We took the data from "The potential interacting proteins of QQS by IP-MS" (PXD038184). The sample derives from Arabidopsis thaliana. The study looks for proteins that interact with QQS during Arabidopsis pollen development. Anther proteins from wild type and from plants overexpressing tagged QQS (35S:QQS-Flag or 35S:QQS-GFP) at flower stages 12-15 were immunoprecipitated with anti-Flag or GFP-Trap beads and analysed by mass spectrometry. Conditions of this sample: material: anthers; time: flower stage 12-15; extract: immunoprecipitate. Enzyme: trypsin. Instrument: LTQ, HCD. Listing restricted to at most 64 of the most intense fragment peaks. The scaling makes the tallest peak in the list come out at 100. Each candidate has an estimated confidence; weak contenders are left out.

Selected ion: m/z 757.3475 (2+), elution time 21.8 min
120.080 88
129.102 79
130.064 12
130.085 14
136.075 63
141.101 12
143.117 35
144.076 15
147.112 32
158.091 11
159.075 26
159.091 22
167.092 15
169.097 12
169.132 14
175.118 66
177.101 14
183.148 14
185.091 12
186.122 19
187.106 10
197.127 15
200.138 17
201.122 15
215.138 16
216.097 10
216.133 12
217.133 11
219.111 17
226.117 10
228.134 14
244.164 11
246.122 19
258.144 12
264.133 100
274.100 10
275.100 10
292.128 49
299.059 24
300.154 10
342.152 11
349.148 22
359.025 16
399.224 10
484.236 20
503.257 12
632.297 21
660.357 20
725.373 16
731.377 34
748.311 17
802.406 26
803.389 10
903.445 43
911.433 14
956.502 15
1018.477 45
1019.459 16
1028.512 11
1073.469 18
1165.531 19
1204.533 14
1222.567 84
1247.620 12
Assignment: [+57.0215]-SFGFDTAVEEAQR, probability 0.45
Neutral mass: 1512.680 Da
Peaks accounted for:
m/z 120.080: imm(F)
m/z 158.091: y1-NH3
m/z 175.118: y1
m/z 264.133: a2
m/z 292.128: b2
m/z 300.154: int AVE
m/z 349.148: b3
m/z 503.257: y4
m/z 632.297: y5
m/z 731.377: y6
m/z 802.406: y7
m/z 903.445: y8
m/z 1018.477: y9
m/z 1165.531: y10
m/z 1222.567: y11